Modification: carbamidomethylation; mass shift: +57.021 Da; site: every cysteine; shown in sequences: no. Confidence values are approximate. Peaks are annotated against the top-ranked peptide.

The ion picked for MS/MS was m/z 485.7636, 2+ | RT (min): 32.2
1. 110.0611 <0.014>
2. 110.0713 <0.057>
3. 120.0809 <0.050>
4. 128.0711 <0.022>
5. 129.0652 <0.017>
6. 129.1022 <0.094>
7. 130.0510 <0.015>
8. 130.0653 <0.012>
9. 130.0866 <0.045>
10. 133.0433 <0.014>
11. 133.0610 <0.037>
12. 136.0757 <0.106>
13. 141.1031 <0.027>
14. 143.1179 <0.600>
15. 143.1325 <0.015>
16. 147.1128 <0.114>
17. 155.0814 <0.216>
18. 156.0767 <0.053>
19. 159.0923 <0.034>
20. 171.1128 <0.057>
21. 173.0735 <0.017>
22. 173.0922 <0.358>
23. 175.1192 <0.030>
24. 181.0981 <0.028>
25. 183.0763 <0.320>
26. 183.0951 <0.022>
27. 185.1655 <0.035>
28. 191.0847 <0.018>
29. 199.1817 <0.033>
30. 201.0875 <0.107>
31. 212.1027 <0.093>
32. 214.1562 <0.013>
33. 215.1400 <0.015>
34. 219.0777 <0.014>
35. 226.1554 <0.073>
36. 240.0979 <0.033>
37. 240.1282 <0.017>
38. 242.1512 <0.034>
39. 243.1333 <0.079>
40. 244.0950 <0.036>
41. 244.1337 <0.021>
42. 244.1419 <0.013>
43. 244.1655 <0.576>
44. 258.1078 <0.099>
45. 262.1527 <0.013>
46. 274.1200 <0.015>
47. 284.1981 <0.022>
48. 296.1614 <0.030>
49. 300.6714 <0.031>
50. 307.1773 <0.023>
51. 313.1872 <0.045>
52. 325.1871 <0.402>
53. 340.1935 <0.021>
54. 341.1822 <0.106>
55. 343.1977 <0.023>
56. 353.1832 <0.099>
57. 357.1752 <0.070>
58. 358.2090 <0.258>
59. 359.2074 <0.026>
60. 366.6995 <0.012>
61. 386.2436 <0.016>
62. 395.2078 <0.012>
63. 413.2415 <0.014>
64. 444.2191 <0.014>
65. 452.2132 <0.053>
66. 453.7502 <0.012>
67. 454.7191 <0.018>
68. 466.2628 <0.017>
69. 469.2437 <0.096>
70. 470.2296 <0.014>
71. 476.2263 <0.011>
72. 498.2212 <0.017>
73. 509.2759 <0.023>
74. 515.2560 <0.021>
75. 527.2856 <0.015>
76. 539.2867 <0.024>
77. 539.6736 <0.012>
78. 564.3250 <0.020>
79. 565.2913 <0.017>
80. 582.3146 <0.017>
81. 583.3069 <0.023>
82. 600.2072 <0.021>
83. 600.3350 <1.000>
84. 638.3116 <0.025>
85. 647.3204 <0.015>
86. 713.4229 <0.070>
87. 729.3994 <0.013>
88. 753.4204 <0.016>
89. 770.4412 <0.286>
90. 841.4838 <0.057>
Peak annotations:
y1+ +K	147.1128
y2+ +P	244.1655
y3+ +N	358.2090
y5+ +LE	600.3350
y5++	300.6714
y6+ +I	713.4229
y7+ +G	770.4412
y8+ +A	841.4838
b2+ +EA	201.0875
b3+ +G	258.1078
y1-H2O+	129.1022
y1-NH3+	130.0866
y2-H2O+	226.1554
y3-NH3+	341.1822
y4-H2O+	469.2437
y4-NH3+	470.2296
y5-NH3+	583.3069
y7-NH3+	753.4204
b2-H2O+	183.0763
b3-H2O+	240.0979
b4-H2O+	353.1832
b5-H2O+	466.2628
a2+	173.0922
int AG	129.0652
int GI-CO	143.1179
int GI	171.1128
int NP	212.1027
int LE-CO	215.1400
int AGI	242.1512
int LE	243.1333
int EN	244.0950
int GIL	284.1981
int LEN	357.1752
int GILE	413.2415
ID: EAGILENPK
Reliability: 99%
Modifications: none | Chemical formula: C42H71N11O15 | Theoretical neutral mass: 969.5131 Da | Bonds covered: 7 of 8 | Observed mass: 969.513 Da | Termini: one end was not made by the enzyme | Residues whose order the peaks leave open: L5-E6

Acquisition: The sample was obtained from Homo sapiens. Recorded for this sample: material: laser-microdissected kidney biopsy tissue (FFPE); clinical group: idiopathic nephrotic syndrome. The digestion used trypsin. Mass spectrometer Orbitrap Exploris 480, fragmentation HCD.